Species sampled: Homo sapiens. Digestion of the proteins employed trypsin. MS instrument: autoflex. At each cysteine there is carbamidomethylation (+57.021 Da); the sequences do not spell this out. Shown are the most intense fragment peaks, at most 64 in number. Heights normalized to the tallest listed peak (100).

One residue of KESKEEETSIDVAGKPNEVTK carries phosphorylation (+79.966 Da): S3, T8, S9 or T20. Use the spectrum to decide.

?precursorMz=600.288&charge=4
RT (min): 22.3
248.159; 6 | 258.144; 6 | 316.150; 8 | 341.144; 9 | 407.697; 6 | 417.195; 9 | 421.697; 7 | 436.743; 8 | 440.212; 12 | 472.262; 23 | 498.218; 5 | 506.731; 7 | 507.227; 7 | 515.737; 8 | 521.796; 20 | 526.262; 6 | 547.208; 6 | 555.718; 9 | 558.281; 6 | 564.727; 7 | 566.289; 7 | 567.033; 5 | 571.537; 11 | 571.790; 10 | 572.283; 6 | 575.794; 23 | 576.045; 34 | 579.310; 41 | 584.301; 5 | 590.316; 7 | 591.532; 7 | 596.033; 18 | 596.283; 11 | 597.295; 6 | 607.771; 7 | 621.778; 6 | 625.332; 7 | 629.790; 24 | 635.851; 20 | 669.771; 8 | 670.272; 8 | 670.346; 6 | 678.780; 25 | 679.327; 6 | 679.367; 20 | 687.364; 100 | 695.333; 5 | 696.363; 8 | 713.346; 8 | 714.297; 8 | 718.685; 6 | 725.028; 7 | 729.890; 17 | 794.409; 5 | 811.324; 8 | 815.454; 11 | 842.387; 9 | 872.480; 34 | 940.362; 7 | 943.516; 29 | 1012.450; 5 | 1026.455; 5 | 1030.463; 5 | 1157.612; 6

y(14)++ at 729.890, b(6)+ at 811.324 and b(7)+ at 940.362 can be explained by S3 but not by T8. The evidence from y(13)++ at 679.367, y(14)++ at 729.890 and b(6)+ at 811.324 fits S3 and not S9. Checked against y(11)++ at 579.310, y(6)+ at 687.364 and y(8)+ at 872.480: S3 fits, no fit for T20. The location is S3: KES[+79.9663]KEEETSIDVAGKPNEVTK.

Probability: 99%
Fragment assignments: 687.364 y(6)+, 579.310 y(11)++, 576.045 precursor-H3PO4++++ iso1, 872.480 y(8)+, 943.516 y(9)+, 678.780 b(11)++, 629.790 b(11)-H3PO4++, 472.262 y(9)++, 575.794 precursor-H3PO4++++, 679.367 y(13)++, 635.851 y(12)++, 521.796 y(10)++, 596.033 precursor-NH3++++, 729.890 y(14)++, 440.212 PNEV internal, 815.454 y(7)+, 596.283 precursor-NH3++++ iso1, 341.144 PNE internal, 842.387 b(7)-H3PO4+, 417.195 TSID internal, 555.718 b(9)-H2O++, 316.150 SID internal, 811.324 b(6)+, 713.346 b(6)-H3PO4+, 670.272 b(11)-NH3++, 669.771 b(11)-H2O++, 515.737 b(9)-H3PO4++, 436.743 y(8)++, 590.316 y(5)+, 940.362 b(7)+, 421.697 b(7)-H3PO4++, 564.727 b(9)++, 248.159 y(2)+, 572.283 b(10)-H3PO4++, 258.144 b(2)+, 679.327 b(12)-H3PO4++, 1157.612 y(11)+, 584.301 b(5)-H3PO4+, 1030.463 b(9)-H3PO4+, 794.409 y(15)++, 1026.455 b(18)++